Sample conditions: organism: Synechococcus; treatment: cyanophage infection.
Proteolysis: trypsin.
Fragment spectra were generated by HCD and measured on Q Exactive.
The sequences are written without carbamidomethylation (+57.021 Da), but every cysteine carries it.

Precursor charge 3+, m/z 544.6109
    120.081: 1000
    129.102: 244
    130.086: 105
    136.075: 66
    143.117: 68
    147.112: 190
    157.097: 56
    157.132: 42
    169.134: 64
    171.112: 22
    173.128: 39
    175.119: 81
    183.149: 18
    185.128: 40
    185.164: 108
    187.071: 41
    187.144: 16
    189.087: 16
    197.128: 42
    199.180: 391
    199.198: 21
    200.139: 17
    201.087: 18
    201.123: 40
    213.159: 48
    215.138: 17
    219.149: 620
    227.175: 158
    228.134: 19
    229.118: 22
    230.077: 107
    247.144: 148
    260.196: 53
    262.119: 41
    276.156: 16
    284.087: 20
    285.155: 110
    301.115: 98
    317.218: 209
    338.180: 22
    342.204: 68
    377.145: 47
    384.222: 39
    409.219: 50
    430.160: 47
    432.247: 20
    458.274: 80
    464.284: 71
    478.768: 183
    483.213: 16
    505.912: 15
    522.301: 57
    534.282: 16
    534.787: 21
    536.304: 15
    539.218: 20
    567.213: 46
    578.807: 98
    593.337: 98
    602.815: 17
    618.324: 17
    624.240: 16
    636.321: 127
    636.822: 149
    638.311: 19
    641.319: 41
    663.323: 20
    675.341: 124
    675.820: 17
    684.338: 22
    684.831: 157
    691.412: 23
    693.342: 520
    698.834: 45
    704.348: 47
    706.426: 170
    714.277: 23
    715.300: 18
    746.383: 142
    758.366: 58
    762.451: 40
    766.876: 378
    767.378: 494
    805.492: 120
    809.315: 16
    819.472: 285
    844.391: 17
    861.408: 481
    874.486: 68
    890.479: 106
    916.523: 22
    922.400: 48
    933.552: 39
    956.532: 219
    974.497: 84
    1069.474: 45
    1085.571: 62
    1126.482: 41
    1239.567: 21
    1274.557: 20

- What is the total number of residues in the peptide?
  Peptide length = 15 residues.

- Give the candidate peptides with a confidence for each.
  - VFNDAEHGANLFGLK (confidence 99%)

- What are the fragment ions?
  120.08 imm F | 219.15 a2+ | 693.34 y13++ | 767.38 y14++ isotope | 766.88 y14++ | 819.47 y8+ | 129.10 y1-H2O+ | 956.53 y9+ | 317.22 y3+ | 147.11 y1+ | 478.77 y9++ | 684.83 y13-NH3++ | 636.82 y12++ isotope | 247.14 b2+ | 636.32 y12++ | 230.08 ND internal | 130.09 y1-NH3+ | 301.12 NDA internal | 578.81 y11++ | 464.28 y4+ | 143.12 GL-CO internal | 1085.57 y10+ | 758.37 y14-NH3++ | 260.20 y2+ | 377.15 FND internal | 262.12 FN internal | 187.07 DA internal | 762.45 y7+ | 691.41 y6+ | 684.34 y13-H2O++ | 171.11 GL internal | 228.13 NL internal | 201.09 AE internal | 200.14 NL-CO internal | 534.28 y10-H2O++

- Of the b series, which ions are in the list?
  b2.